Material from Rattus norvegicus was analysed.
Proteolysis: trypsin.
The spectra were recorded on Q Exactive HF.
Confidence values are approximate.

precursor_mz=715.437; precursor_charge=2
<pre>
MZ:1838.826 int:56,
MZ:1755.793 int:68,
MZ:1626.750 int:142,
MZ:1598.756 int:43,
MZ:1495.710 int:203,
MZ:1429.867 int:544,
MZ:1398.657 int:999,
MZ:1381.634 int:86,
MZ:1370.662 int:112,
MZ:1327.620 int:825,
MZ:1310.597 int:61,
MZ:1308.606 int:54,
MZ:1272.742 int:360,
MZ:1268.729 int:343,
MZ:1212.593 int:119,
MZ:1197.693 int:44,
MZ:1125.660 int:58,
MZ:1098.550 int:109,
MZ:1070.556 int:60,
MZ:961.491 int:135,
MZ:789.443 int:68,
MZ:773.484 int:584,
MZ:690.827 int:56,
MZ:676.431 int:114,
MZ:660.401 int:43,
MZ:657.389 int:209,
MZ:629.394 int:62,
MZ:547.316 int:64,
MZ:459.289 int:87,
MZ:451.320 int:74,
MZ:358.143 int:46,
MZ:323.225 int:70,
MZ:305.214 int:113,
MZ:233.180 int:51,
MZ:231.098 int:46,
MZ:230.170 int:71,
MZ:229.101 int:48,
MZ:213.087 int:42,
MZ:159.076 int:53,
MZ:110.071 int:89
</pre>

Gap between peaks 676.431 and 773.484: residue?
Observed 97.053, residue mass 97.053, matched to proline (P).

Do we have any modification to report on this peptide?
Yes. Modification entry: a TMTpro tag on the N-terminus and a TMTpro tag on K9.

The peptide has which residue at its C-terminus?
Lysine, written K.

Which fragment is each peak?
y1 +K(tmtpro): 451.320
y4 +PGA: 676.431
y5 +P: 773.484
b2 +(tmtpro)-PG: 459.289
b4 +PT: 657.389
a4: 629.394
precursor: 1429.867
tag ion: 305.214

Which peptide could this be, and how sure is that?
* (tmtpro)-PGPTPPGAK(tmtpro)	0.99

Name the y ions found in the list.
y1, y4 and y5.